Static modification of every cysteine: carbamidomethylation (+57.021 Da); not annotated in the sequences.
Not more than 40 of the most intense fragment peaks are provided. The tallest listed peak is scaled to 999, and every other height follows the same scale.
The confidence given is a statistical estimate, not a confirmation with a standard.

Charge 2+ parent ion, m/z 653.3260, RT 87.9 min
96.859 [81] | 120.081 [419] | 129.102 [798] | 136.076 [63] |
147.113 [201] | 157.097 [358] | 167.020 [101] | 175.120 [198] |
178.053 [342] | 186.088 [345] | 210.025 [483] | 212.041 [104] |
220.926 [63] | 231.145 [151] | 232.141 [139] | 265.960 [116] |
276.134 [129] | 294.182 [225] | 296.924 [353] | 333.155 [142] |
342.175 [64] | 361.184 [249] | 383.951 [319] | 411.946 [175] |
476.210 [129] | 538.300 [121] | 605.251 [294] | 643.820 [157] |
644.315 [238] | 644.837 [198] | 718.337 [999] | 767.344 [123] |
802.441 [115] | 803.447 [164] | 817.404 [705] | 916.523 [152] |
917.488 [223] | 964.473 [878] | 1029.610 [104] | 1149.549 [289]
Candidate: GVGQFVLEDEGR [0.99]
Calculated mass: 1304.6361 Da | Error: +1.0 ppm | Explained intensity: 61% | Bond coverage: 9 of 11 | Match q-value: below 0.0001 | From protein: tRNA 2-selenouridine synthase (selU, Q9I382) | Protein positions: 207-218
Matched peaks: 120.081 -> immonium F | 129.102 -> a2 | 157.097 -> b2 | 175.120 -> y1 | 186.088 -> internal GQ | 232.141 -> y2 | 276.134 -> internal QF | 333.155 -> internal GQF | 342.175 -> b4 | 361.184 -> y3 | 476.210 -> y4 | 605.251 -> y5 | 644.315 -> precursor-18(2+) | 718.337 -> y6 | 817.404 -> y7 | 964.473 -> y8 | 1149.549 -> y10

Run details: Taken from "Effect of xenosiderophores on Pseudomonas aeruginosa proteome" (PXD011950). Sample: Pseudomonas aeruginosa PAO1. Conditions of this sample: strain: PAO1; material: cell lysate; medium: iron-starvation medium. Digestion: trypsin. MS used: Q Exactive.